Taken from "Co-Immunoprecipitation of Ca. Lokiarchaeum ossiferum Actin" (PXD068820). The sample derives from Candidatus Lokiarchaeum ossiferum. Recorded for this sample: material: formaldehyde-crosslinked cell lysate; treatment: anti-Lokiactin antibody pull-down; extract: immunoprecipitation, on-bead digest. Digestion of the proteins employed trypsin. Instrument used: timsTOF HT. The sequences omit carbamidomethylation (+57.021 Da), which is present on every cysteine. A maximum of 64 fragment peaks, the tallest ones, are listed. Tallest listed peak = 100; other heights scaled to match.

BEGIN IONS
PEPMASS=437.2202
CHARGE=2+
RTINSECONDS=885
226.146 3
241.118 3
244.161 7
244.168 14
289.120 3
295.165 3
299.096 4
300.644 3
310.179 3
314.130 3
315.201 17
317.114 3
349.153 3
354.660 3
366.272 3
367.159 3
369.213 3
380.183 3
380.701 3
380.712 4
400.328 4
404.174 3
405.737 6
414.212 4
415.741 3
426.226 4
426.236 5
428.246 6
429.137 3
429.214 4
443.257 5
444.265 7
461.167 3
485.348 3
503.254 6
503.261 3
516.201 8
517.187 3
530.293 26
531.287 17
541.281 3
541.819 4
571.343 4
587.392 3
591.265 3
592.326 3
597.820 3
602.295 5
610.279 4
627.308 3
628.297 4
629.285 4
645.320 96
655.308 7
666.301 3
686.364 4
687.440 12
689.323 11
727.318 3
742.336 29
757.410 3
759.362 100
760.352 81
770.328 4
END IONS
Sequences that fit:
1. LN(+0.98)DSQAPK: likely
2. LNDSQAPK at M+1: unlikely
A deamidated peptide is hard to tell from a heavier isotope of the unmodified one.
Protein match: Immunoglobulin G-binding protein A (spa, P38507) | Measured neutral mass: 872.426 Da
Peak assignments (top candidate): 244.168 = y2 | 315.201 = y3 | 426.236 = y4-NH3 | 443.257 = y4 | 530.293 = y5 | 627.308 = y6-H2O | 628.297 = y6-NH3 | 645.320 = y6 | 727.318 = b7 | 742.336 = y7-H2O | 760.352 = y7